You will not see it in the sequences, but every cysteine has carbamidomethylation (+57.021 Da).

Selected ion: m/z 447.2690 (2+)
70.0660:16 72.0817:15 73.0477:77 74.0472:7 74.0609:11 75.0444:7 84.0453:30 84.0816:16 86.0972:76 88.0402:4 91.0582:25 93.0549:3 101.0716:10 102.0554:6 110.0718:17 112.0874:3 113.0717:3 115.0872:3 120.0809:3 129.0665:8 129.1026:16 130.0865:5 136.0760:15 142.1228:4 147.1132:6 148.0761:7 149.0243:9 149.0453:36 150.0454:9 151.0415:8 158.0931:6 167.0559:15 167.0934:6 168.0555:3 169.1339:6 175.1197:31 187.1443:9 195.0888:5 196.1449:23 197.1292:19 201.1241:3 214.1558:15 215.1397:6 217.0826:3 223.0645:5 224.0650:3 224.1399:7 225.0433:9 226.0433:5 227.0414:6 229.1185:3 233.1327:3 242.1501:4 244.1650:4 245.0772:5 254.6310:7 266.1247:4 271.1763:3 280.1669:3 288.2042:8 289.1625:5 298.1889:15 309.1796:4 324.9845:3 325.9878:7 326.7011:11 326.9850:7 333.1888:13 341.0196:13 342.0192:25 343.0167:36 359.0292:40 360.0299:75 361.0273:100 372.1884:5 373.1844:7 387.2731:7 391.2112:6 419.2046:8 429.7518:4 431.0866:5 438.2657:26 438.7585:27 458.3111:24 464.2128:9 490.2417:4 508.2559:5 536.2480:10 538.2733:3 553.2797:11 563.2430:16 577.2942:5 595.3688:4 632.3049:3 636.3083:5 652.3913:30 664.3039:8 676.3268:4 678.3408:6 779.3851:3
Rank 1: QIGHAVLR, 0.99
Modified residues: none; Chemical formula: C39H68N14O10; Precursor mass error: -0.9 ppm; Explained intensity: 30%; Backbone bonds with an ion: 6 of 7; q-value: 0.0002; Order taken from the database: Q1-I2
Fragment matches:
ion	m/z
L/I immonium	86.0972
y1	175.1197
y6	652.3913
Q-NH3 immonium	84.0453
parent-NH3^2	438.7585
parent-H2O^2	438.2657
y4	458.3111
H immonium	110.0718
a2	214.1558
y5^2	298.1889
V immonium	72.0817
y6^2	326.7011
a1	101.0716
b4-NH3	419.2046
y2	288.2042
y3	387.2731
b2-H2O	224.1399
y1-NH3	158.0931
y5	595.3688
b2	242.1501
b5-NH3	490.2417
int. GHA	266.1247
a3	271.1763
R-NH3 immonium	112.0874

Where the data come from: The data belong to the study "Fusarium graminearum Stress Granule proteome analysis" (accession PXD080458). Taxonomy: Fusarium graminearum. Conditions of this sample: extract: stress granule-enriched fraction. Digested with trypsin. The peptides were measured on Q Exactive.